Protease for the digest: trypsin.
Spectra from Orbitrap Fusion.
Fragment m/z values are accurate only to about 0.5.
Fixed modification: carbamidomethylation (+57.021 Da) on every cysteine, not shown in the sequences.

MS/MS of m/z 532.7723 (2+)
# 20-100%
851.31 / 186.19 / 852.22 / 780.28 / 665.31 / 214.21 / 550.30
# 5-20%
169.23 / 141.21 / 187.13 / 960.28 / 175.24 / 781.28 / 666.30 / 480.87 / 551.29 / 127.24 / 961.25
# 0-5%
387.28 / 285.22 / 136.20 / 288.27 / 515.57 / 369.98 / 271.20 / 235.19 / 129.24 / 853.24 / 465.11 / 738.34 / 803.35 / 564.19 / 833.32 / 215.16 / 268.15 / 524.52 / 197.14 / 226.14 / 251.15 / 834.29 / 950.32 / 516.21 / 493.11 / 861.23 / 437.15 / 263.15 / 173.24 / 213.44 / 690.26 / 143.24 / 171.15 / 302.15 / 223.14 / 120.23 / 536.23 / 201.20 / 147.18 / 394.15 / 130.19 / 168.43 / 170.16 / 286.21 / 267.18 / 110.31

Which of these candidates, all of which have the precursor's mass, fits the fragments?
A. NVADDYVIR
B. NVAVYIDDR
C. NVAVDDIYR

A.

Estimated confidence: 99%
Matched peaks: 175.24 = y1 | 288.27 = y2 | 387.28 = y3 | 550.30 = y4 | 665.31 = y5 | 780.28 = y6 | 851.31 = y7 | 214.21 = b2 | 285.22 = b3 | 271.20 = y2-NH3 | 833.32 = y7-H2O | 268.15 = b3-NH3 | 186.19 = a2 | 136.20 = imm. Y | 551.29 = y4+i | 666.30 = y5+i | 781.28 = y6+i | 852.22 = y7+i